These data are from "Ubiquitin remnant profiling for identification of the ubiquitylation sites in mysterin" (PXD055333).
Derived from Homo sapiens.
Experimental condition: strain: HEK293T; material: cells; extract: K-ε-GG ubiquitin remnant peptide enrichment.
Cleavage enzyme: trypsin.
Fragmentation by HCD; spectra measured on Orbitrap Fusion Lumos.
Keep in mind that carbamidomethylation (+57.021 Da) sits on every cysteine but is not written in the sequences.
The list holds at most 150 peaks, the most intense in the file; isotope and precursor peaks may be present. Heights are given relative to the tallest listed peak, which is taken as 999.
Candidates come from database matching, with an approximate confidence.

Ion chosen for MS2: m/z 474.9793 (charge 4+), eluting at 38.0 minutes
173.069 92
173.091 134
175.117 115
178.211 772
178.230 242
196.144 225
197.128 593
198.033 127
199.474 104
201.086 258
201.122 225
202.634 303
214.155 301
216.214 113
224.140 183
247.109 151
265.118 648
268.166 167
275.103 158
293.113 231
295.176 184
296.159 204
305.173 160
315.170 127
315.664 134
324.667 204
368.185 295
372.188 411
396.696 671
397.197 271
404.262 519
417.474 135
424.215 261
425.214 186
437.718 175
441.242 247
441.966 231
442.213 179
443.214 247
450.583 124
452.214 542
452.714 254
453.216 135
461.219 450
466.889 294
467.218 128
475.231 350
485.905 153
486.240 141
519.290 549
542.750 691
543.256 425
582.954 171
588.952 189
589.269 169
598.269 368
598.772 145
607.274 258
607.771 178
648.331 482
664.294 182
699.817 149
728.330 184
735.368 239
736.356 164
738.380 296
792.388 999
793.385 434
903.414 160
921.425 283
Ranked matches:
  QLAEK(gg)EYEGSEDTRK, near certain
Modifications: a diglycine remnant of ubiquitin on K5 | Elemental formula: C78H125N23O32 | Calculated mass: 1895.8861 Da | Precursor mass error: +1.1 ppm | Share of listed intensity explained: 64% | Cleavages seen: 9 of 14 | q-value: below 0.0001 | Protein's organism: Homo sapiens | Precursor neutral mass: 1895.888 Da
Fragment assignments: [(173.091, "internal AE-CO"), (201.086, "internal AE"), (202.634, "y3++"), (214.155, "a2+"), (224.140, "b2-H2O+"), (265.118, "internal EY-CO"), (275.103, "internal EY-H2O"), (293.113, "internal EY"), (295.176, "b3-H2O+"), (296.159, "b3-NH3+"), (315.664, "y5-H2O++"), (324.667, "y5++"), (368.185, "y6++"), (372.188, "internal EK(gg)"), (396.696, "y7++"), (397.197, "y7++ iso1"), (404.262, "y3+"), (424.215, "b4-H2O+"), (452.214, "y8-H2O++"), (452.714, "y8-H2O++ iso1"), (453.216, "y8-H2O++ iso2"), (461.219, "y8++"), (519.290, "y4+"), (542.750, "y9++"), (543.256, "y9++ iso1"), (598.269, "y10-H2O++"), (598.772, "y10-H2O++ iso1"), (607.274, "y10++"), (607.771, "y10++ iso1"), (648.331, "y5+"), (664.294, "internal EK(gg)EY"), (728.330, "y11++"), (735.368, "y6+"), (792.388, "y7+"), (793.385, "y7+ iso1"), (903.414, "y8-H2O+"), (921.425, "y8+")]